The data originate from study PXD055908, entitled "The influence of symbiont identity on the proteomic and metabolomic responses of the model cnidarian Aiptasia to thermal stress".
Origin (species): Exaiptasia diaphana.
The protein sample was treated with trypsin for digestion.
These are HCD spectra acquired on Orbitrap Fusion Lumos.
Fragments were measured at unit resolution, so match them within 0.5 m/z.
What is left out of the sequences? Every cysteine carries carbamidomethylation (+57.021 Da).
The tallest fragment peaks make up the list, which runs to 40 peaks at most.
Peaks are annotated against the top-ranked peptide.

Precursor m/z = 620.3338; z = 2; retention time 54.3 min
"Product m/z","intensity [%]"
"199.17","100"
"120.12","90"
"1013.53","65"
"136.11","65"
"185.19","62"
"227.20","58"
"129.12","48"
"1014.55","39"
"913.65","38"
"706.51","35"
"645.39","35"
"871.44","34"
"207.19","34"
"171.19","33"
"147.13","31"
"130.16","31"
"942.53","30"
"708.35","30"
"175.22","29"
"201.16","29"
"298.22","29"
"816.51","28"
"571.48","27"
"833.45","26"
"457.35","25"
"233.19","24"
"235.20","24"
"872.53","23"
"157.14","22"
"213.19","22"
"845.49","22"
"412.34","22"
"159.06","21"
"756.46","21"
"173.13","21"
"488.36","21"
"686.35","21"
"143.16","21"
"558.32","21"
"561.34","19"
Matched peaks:
m/z 147.13: y1
m/z 561.34: y5
m/z 708.35: y6
m/z 871.44: y7
m/z 942.53: y8
m/z 1013.53: y9
m/z 227.20: b2
m/z 298.22: b3
m/z 129.12: y1-18
m/z 199.17: a2
m/z 120.12: imm F
m/z 136.11: imm Y
m/z 872.53: y7 iso1
m/z 1014.55: y9 iso1
Assignment: LLAAYFEEVGK, probability 99%
Chemical formula: C59H90N12O17 | Error: -1.3 ppm | Share of listed intensity explained: 48% | Cleavages seen: 6 of 10 | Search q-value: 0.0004 | From protein: Peptidase M20 dimerisation domain-containing protein (A0A913XXN4) | Position in protein: 413-423 | Precursor neutral mass: 1238.653 Da | Residues whose order the peaks leave open: E7-G10